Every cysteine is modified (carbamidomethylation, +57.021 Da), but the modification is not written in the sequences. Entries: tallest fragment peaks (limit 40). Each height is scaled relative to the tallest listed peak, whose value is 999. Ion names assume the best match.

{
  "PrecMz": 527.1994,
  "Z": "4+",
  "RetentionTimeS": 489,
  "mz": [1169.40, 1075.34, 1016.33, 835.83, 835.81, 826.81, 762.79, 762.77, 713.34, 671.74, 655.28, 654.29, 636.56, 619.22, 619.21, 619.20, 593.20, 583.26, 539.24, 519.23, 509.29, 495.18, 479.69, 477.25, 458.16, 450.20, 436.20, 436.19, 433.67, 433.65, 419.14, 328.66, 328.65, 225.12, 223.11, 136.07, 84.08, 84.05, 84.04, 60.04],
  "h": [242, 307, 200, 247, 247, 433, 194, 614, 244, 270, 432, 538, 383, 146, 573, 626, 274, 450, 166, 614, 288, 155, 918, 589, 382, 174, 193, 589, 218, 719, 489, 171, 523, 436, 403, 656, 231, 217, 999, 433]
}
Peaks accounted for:
mz,ion
60.04,S immonium
84.04,E-H2O immonium
136.07,Y immonium
223.11,a2
436.19,y3
583.26,y4
619.21,b11(2+)
619.22,y16(3+)
654.29,y5
826.81,b15-H2O(2+)
835.81,b15(2+)
Call: YSDASDCHGEDSQAFCEK (prob. 90%)
Molecular formula: C84H120N24O36S2; Theoretical neutral mass: 2104.7738 Da; Share of listed intensity explained: 34%; Bond coverage: 5 of 17; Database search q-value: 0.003; From protein: Alpha-2-macroglobulin (A2M, P01023)

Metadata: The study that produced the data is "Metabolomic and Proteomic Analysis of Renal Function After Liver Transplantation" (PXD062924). The sample material stems from Homo sapiens. Conditions of this sample: run type: pooled QC; method: iterative MS/MS, 4 µl injection, HSA/immunoglobulin depleted. For digestion, trypsin was used. Ion dissociation was performed by CID.